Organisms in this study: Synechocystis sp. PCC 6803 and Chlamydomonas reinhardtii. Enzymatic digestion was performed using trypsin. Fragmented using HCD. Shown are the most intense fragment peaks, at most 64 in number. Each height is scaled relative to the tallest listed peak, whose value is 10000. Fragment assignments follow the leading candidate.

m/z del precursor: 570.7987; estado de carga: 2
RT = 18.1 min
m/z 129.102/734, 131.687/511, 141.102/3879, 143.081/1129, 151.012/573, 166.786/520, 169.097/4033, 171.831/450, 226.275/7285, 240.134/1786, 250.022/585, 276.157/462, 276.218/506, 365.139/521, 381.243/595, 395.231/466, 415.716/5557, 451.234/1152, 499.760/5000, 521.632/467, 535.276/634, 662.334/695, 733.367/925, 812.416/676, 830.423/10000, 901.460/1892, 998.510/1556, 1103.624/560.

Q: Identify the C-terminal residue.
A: K, lysine.

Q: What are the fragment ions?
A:
y(2): 276.157
y(5): 662.334
y(6): 733.367
y(7): 830.423
y(7)²⁺: 415.716
y(8): 901.460
y(8)²⁺: 451.234
y(9): 998.510
y(9)²⁺: 499.760
y(10)²⁺: 535.276
b(2): 143.081
b(3): 240.134
y(1)-H2O: 129.102
y(7)-H2O: 812.416
int. AP-CO: 141.102
int. AP: 169.097

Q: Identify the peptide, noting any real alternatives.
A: AAPAPAKEEEK
Confidence: 99%

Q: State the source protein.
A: Uncharacterized protein (CHLRE_11g478800v5, A0A2K3D8I4, Chlamydomonas reinhardtii), residues 532 to 542.

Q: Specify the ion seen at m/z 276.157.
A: The peak at m/z 276.157 is assigned to y(2), which represents the last 2 residues (EK), charge 1+.

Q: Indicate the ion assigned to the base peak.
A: Peak at m/z 830.423, assigned y(7): the last 7 residues (PAKEEEK), charge 1+.

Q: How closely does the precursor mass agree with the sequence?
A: The error is +0.5 ppm relative to the theoretical m/z of 570.7984.